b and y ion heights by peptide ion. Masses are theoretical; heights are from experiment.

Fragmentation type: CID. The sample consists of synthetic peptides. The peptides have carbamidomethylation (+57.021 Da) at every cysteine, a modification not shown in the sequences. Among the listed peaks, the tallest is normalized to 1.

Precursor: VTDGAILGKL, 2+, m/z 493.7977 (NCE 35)
887.5197  0.180 y9; 855.4935  0.370 b9; 786.4720  1.000 y8
727.3985  0.160 b8; 671.4450  0.370 y7; 670.3770  0.490 b7
614.4236  0.070 y6; 557.2930  0.420 b6; 543.3865  0.320 y5
444.2089  0.290 b5; 430.3024  0.520 y4; 428.2504  0.160 b9 2+
393.7396  0.020 y8 2+; 373.1718  0.040 b4; 317.2183  0.590 y3
316.1503  0.070 b3; 260.1969  0.090 y2; 201.1234  0.290 b2

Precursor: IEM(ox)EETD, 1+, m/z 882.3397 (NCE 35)
769.2556  0.030 y6; 749.3022  1.000 b6; 648.2545  0.860 b5
640.2131  0.240 y5; 519.2119  0.120 b4; 493.1776  0.020 y4
390.1693  0.210 b3; 364.1351  0.020 y3

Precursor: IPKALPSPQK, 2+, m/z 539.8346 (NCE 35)
965.5778  0.040 y9; 932.5564  0.060 b9; 868.5251  0.160 y8
740.4301  0.340 y7; 707.4450  0.050 b7; 669.3930  0.160 y6
620.4130  0.010 b6; 556.3090  0.310 y5; 523.3602  0.200 b5
483.2926  1.000 y9 2+; 466.7818  0.010 b9 2+; 459.2562  0.020 y4
434.7662  0.680 y8 2+; 410.2762  0.120 b4; 372.2242  0.060 y3
354.2262  0.020 b7 2+; 339.2391  0.060 b3; 211.1441  0.030 b2

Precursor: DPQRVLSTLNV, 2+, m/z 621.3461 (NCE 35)
1126.6578  0.040 y10; 1124.6058  0.020 b10; 1010.5629  0.570 b9
901.5466  0.030 y8; 897.4789  0.270 b8; 796.4312  0.240 b7
745.4454  0.060 y7; 709.3992  1.000 b6; 646.3770  0.090 y6
596.3151  0.190 b5; 563.8326  0.240 y10 2+; 562.8066  0.870 b10 2+
533.2930  0.530 y5; 515.3062  0.100 y9 2+; 505.7851  0.270 b9 2+
497.2467  0.200 b4; 449.2431  0.030 b8 2+; 446.2609  0.100 y4
398.7192  0.020 b7 2+; 345.2133  0.110 y3; 232.1292  0.190 y2

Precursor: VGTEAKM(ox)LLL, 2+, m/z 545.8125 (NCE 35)
959.5230  0.130 b9; 934.5278  0.010 y8; 846.4390  0.290 b8
833.4801  0.030 y7; 733.3549  0.030 b7; 704.4375  0.070 y6
633.4004  0.060 y5; 586.3195  0.020 b6; 505.3054  0.040 y4
496.2783  0.020 y9 2+; 480.2652  1.000 b9 2+; 467.7675  0.080 y8 2+
458.2245  0.140 b5; 423.7231  0.250 b8 2+; 417.2437  0.030 y7 2+
387.1874  0.050 b4; 258.1448  0.020 b3; 245.1860  0.090 y2

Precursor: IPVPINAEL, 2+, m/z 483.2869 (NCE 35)
852.4825  0.030 y8; 834.4720  1.000 b8; 755.4298  0.010 y7
705.4294  0.230 b7; 656.3614  0.230 y6; 634.3923  0.090 b6
559.3086  0.020 y5; 520.3494  0.170 b5; 446.2245  0.180 y4
407.2653  0.030 b4; 332.1816  0.020 y3; 310.2125  0.180 b3
261.1445  0.050 y2; 211.1441  0.050 b2

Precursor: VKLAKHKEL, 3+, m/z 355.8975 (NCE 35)
725.4304  0.030 y6; 654.3933  0.020 y5; 540.3868  0.070 b5
526.2984  0.130 y4; 483.8084  0.470 y8 2+; 467.7953  0.110 b8 2+
419.7609  1.000 y7 2+; 412.2918  0.060 b4; 403.2740  0.060 b7 2+
389.2395  0.050 y3; 363.2189  0.040 y6 2+; 341.2547  0.090 b3
339.2265  0.020 b6 2+; 327.7003  0.040 y5 2+; 270.6970  0.110 b5 2+
263.6528  0.340 y4 2+; 228.1707  0.080 b2; 132.1019  0.020 y1